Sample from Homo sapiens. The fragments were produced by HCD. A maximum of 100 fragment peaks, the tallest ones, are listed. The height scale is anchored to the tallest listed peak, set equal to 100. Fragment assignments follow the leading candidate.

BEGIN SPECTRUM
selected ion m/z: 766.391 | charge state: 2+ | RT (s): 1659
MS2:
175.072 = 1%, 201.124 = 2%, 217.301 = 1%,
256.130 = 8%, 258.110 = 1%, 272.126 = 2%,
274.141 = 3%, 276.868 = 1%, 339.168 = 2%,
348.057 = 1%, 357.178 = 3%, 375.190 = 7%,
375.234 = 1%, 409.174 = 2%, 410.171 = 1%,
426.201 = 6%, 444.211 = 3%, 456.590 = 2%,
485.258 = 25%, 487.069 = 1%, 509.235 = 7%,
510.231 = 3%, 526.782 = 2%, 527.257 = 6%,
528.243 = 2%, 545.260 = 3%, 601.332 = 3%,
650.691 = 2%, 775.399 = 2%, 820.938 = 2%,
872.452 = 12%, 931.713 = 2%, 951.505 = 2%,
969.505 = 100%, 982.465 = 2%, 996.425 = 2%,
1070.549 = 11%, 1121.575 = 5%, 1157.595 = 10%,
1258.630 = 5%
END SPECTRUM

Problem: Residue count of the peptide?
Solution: The peptide is 15 residues long.

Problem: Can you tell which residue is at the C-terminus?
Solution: That is arginine (R).

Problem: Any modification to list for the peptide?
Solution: No, none.

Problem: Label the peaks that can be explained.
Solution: b2 = 175.072 | internal-VT = 201.124 | b3-H2O = 256.130 | internal-PSS = 272.126 | b3 = 274.141 | b4-H2O = 357.178 | b4 = 375.190 | y3 = 375.234 | b5-H2O = 444.211 | y9++ = 485.258 | y10-H2O++ = 526.782 | b6-H2O = 545.260 | y5 = 601.332 | y7 = 775.399 | y8 = 872.452 | y9-H2O = 951.505 | y9 = 969.505 | y10 = 1070.549 | y11 = 1157.595 | y12 = 1258.630

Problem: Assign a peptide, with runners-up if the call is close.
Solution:
#1 SSVTSTPPSSPELSR (confidence 99%)